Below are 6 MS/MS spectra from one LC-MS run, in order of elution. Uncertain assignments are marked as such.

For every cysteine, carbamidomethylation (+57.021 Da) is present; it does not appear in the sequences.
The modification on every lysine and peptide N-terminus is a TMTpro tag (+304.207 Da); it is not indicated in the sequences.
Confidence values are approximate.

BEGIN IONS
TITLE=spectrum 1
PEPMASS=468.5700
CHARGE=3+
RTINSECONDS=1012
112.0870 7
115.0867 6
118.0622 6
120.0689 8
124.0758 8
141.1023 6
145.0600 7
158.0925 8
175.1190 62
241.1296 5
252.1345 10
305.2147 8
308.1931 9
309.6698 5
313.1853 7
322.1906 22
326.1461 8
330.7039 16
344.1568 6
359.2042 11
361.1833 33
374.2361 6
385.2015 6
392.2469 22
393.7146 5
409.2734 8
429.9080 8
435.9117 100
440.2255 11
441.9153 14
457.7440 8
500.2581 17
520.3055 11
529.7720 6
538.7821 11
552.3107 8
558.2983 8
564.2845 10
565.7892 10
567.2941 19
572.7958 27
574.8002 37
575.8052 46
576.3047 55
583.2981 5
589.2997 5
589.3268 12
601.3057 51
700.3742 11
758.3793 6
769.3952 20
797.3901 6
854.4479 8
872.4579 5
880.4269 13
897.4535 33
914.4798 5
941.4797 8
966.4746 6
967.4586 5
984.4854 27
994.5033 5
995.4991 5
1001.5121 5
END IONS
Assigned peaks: y1+ 175.12, y3+ 361.18, y5++ 309.67, y6++ 359.20, b1+ 392.25, b2+ 520.31, y1-NH3+ 158.09, y3-NH3+ 344.16, y4-NH3+ 500.26, y5-NH3+ 601.31, y6-NH3+ 700.37, y7-H3PO4++ 393.71, y8-H3PO4+ 914.48, y8-H3PO4++ 457.74, b3-H3PO4+ 589.33, parent-H3PO4+++ 435.91, R-NH3 immonium 112.09, cleaved tag 305.21
Candidates, best first:
#1 SQS[Phospho]VTRGER: very high
Molecular formula: C47[13C]7H96N17[15N]2O22P
Monoisotopic mass: 1402.6890 Da
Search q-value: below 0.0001
Protein match: Cdc42 effector protein 4 (CDC42EP4, Q9H3Q1)
Neutral mass: 1402.688 Da

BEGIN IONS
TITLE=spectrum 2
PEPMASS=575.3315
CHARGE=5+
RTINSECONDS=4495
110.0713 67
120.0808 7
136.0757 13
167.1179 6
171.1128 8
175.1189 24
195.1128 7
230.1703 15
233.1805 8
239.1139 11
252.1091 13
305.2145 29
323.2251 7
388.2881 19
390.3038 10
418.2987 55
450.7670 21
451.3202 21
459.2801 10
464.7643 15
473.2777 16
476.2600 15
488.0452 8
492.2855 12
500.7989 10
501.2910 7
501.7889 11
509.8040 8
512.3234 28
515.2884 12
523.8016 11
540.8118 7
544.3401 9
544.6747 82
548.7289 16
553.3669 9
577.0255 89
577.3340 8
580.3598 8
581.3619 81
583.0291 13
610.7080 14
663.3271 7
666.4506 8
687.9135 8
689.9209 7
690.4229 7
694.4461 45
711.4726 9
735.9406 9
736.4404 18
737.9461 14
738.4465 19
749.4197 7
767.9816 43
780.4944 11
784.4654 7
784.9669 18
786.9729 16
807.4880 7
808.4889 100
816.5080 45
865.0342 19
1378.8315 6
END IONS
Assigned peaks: y1+ 175.12, y9+++ 577.33, b1+ 418.30, b2+ 581.36, b3+ 694.45, b4+ 808.49, b5++ 473.28, b6++ 523.80, y8-H3PO4++ 767.98, y9-H3PO4++ 816.51, y10-H3PO4++ 865.03, b5-NH3++ 464.76, b6-NH3++ 515.29, a1+ 390.30, a2+ 553.37, a3+ 666.45, a4+ 780.49, int. PP-CO 167.12, int. PP 195.11, int. HT 239.11, int. NH 252.11, int. PPPLS 492.29, H immonium 110.07, Y immonium 136.08, cleaved tag 305.21
Candidates, best first:
#1 LYINHTPPPLSKS[Phospho]KER: low
#2 LYINHTPPPLS[Phospho]KSKER: low
Protein match: THO complex subunit 2 (THOC2, Q8NI27)
Neutral mass: 2871.621 Da

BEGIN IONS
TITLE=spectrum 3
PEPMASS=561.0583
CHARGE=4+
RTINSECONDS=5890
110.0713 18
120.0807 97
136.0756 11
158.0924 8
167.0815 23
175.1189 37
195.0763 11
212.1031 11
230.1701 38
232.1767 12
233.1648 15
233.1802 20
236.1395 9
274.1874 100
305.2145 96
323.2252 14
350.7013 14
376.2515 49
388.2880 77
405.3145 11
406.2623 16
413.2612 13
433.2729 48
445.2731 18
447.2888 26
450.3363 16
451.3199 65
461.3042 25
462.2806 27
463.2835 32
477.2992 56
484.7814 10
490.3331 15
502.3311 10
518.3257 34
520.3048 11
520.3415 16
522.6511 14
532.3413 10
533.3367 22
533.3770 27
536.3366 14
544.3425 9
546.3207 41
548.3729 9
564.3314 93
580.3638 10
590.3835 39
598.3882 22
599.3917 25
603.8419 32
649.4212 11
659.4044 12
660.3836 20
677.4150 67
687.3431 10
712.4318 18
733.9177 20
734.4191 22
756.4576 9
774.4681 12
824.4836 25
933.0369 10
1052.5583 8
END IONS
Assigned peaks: y1+ 175.12, y2+ 274.19, b1+ 376.25, b2+ 463.28, b3+ 564.33, b4+ 677.42, b5+ 824.48, y1-NH3+ 158.09, y6-H3PO4+ 687.34, y8-H3PO4++ 603.84, y9-H3PO4++ 660.38, y10-H3PO4++ 733.92, b2-H2O+ 445.27, b3-H2O+ 546.32, b4-H2O+ 659.40, a3+ 536.34, a4+ 649.42, F immonium 120.08, cleaved tag 305.21, y10-H3PO4++ isotope 734.42
Candidates, best first:
#1 ASTIFLSKSQT[Phospho]DVR: low
#2 ASTIFLSKS[Phospho]QTDVR: very low
#3 ASTIFLS[Phospho]KSQTDVR: very low
Neutral mass: 2240.204 Da

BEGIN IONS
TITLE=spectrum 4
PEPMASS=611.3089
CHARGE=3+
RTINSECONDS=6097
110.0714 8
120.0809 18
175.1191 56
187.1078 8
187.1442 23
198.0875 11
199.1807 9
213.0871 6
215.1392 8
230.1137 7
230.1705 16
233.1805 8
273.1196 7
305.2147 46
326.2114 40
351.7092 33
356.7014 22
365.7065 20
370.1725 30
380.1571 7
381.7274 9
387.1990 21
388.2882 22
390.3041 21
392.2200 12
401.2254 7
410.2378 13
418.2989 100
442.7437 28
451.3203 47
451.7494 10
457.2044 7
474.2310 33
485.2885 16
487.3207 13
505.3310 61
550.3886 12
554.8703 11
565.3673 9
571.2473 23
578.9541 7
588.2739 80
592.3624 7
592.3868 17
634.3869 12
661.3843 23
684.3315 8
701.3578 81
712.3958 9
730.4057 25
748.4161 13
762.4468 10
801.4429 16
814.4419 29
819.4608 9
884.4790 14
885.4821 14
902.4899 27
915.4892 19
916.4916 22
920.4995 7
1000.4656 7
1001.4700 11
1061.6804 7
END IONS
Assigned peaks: y1+ 175.12, y3+ 387.20, y4+ 474.23, y5+ 588.27, y6+ 701.36, y7+ 814.44, y8+ 915.49, b1+ 418.30, b2+ 505.33, b3+ 592.36, y2-NH3+ 273.12, y3-NH3+ 370.17, y4-NH3+ 457.20, y5-NH3+ 571.25, y6-NH3+ 684.33, b2-H2O+ 487.32, b4-H3PO4+ 661.38, b5-H3PO4+ 748.42, b6-H3PO4+ 819.46, b7-H3PO4+ 920.50, b7-H2O+ 1000.47, a1+ 390.30, int. TL-CO 187.14, int. PD 213.09, int. TL 215.14, cleaved tag 305.21, y8+ isotope 916.49
Candidates, best first:
#1 LSSS[Phospho]SATLLNSPDR: moderate
#2 LSSSS[Phospho]ATLLNSPDR: very low
Protein match: Ensconsin (MAP7, Q14244)
Neutral mass: 1830.905 Da

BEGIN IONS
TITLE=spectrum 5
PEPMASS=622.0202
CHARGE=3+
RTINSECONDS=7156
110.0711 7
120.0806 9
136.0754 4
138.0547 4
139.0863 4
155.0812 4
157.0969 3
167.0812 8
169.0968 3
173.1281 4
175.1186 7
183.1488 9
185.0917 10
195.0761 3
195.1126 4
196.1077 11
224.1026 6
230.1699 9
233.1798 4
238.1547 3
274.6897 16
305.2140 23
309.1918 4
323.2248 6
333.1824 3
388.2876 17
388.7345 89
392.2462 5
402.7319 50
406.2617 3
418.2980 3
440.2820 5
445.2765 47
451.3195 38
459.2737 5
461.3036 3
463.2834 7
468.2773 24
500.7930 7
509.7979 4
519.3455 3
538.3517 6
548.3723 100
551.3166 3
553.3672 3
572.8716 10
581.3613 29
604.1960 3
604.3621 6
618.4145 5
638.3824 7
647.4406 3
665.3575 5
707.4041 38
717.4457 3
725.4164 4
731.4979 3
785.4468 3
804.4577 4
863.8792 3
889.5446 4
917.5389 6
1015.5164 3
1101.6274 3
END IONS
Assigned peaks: y1+ 451.32, y2+ 548.37, y2++ 274.69, y3+ 647.44, b1+ 468.28, b2+ 581.36, b3+ 638.38, b6+ 1015.52, b4-H3PO4+ 707.40, b5-H3PO4+ 804.46, b6-H3PO4+ 917.54, a1+ 440.28, a2+ 553.37, Y immonium 136.08, cleaved tag 305.21
Candidates, best first:
#1 YLGS[Phospho]PITTVPK: very high
Molecular formula: C71[13C]14H141N14[15N]4O25P
Monoisotopic mass: 1863.0404 Da
Protein match: M-phase inducer phosphatase 3 (CDC25C, P30307)
Neutral mass: 1863.039 Da

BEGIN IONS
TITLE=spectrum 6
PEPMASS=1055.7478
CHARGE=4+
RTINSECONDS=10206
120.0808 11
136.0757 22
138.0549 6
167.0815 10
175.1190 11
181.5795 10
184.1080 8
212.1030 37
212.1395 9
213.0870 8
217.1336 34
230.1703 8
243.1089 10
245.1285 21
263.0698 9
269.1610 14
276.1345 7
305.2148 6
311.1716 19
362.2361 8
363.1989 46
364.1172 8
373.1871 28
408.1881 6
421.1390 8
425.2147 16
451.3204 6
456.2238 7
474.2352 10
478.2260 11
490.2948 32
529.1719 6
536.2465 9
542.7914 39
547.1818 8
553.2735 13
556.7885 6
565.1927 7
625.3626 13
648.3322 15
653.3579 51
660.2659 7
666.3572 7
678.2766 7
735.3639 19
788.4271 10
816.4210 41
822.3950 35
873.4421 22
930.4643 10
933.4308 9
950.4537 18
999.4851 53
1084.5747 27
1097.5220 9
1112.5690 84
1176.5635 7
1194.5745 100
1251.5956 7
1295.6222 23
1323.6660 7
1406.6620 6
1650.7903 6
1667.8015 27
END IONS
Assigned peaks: y1+ 175.12, y3+ 363.20, y4+ 478.23, y6+ 648.33, y7+ 735.36, y8+ 822.40, y9+ 950.45, y10+ 1097.52, y11+ 1194.57, y12+ 1295.62, y15+ 1667.80, b1+ 362.24, b2+ 490.29, b3+ 653.36, b4+ 816.42, b5+ 873.44, b6+ 930.46, y9-NH3+ 933.43, y11-H2O+ 1176.56, y13-NH3+ 1406.66, y15-NH3+ 1650.79, b7-H3PO4+ 999.49, b8-H3PO4+ 1112.57, b10-H3PO4+ 1323.67, a3+ 625.36, a4+ 788.43, int. PN-CO 184.11, int. PN 212.10, int. PF-CO 217.13, int. NQ 243.11, int. PF 245.13, int. M[Oxidation]D 263.07, int. FQ 276.13, int. PNV 311.17, int. TM[Oxidation]D 364.12, int. PFQ 373.19, int. GTM[Oxidation]D 421.14, int. PNVN 425.21, int. NVNQ 456.22, int. PFQT 474.24, int. PNVNQ 553.27, int. PNVNQI 666.36, F immonium 120.08, Y immonium 136.08, cleaved tag 305.21
Candidates, best first:
#1 GQYYGGS[Phospho]LPNVNQIGSGTM[Oxidation]DLPFQTPFQSSGLDTSR: very high
Molecular formula: C174[13C]7H277N46[15N]2O64PS
Monoisotopic mass: 4218.9530 Da
Protein match: CREB-regulated transcription coactivator 1 (CRTC1, Q6UUV9)
Neutral mass: 4218.962 Da

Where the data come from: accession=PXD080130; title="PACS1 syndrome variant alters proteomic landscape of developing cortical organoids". Biological source: Homo sapiens. Organoids were sonicated and digested with trypsin on S-Traps, then labelled in five TMTpro 16-plexes with a pooled reference channel. Peptides were split for high-pH reverse-phase fractionation (8 fractions) and Fe-NTA phosphopeptide enrichment (5 fractions), then analysed on an Orbitrap Fusion Lumos. Sample conditions: material: cortical organoids. Protease for the digest: trypsin. Fragmentation by HCD; spectra measured on Orbitrap Fusion Lumos.